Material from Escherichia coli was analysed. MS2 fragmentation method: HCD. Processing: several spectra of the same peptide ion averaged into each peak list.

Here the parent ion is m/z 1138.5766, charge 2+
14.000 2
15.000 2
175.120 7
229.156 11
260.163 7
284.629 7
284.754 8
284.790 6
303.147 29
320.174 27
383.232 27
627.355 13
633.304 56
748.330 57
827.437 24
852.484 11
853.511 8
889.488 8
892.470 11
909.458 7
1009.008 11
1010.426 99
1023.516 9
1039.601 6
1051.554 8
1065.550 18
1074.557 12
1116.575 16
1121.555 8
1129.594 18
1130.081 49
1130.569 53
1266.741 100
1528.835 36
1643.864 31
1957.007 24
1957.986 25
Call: YRPTDDFDARWPLIAAQLQ [0.99]
Elemental formula: C104H154N28O30 | Theoretical neutral mass: 2275.1386 Da | Share of listed intensity explained: 75% | Cleavages seen: 8 of 18 | Species: Escherichia coli | Residues the ladder does not order: Y1-R2, P3-D5, F7-D8, A9-R10, W11-A15, A16-Q17
What each peak is: 260.163 y(2), 303.147 b(2)-NH3, 320.174 b(2), 633.304 b(5), 748.330 b(6), 909.458 b(15)^2, 1009.008 b(17)^2, 1010.426 b(8), 1039.601 y(9), 1065.550 b(18)^2, 1130.081 precursor-NH3^2, 1130.569 precursor-NH3^2+i, 1266.741 y(11), 1528.835 y(13), 1643.864 y(14), 1957.007 y(17), 1957.986 y(17)+i